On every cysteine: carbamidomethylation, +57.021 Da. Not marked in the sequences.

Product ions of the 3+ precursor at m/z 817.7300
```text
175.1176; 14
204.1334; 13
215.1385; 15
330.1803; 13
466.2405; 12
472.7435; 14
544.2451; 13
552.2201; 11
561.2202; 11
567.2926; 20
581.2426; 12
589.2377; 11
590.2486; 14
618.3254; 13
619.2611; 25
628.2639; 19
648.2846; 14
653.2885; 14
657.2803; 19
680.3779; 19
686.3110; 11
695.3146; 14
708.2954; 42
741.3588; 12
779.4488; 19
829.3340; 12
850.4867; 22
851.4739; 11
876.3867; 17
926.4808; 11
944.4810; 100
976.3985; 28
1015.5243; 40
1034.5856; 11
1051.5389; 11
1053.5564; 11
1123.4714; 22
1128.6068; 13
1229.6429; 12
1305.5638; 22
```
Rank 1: AGPDTN[Deamidated]GSQFFVTLAPTQWLDGK [0.80]; AGPDTNGSQ[Deamidated]FFVTLAPTQWLDGK [0.10]
The site of the modification is ambiguous.
From protein: Peptidyl-prolyl cis-trans isomerase-like 1 (PPIL1, Q9Y3C6)
Species: Homo sapiens
Neutral mass: 2450.168 Da
Fragment assignments, assuming the first:
```text
175.1176; 14 unknown
204.1334; 13 y2
215.1385; 15 internal TL
330.1803; 13 unknown
466.2405; 12 unknown
472.7435; 14 y8^2+
544.2451; 13 unknown
552.2201; 11 unknown
561.2202; 11 unknown
567.2926; 20 unknown
581.2426; 12 unknown
589.2377; 11 unknown
590.2486; 14 unknown
618.3254; 13 y5
619.2611; 25 unknown
628.2639; 19 unknown
648.2846; 14 unknown
653.2885; 14 unknown
657.2803; 19 unknown
680.3779; 19 unknown
686.3110; 11 unknown
695.3146; 14 unknown
708.2954; 42 unknown
741.3588; 12 internal PTQWLD
779.4488; 19 unknown
829.3340; 12 b9
850.4867; 22 unknown
851.4739; 11 unknown
876.3867; 17 unknown
926.4808; 11 y8-H2O
944.4810; 100 y8
976.3985; 28 b10
1015.5243; 40 y9
1034.5856; 11 unknown
1051.5389; 11 unknown
1053.5564; 11 unknown
1123.4714; 22 b11
1128.6068; 13 y10
1229.6429; 12 y11
1305.5638; 22 b13-H2O
```

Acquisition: Sample: Homo sapiens. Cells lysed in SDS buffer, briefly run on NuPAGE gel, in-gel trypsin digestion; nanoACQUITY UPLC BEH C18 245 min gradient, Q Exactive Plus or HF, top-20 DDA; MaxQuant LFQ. The sample: material: cultured cells; medium: RPMI 1640 with 10% fetal calf serum. Fragmentation method: HCD.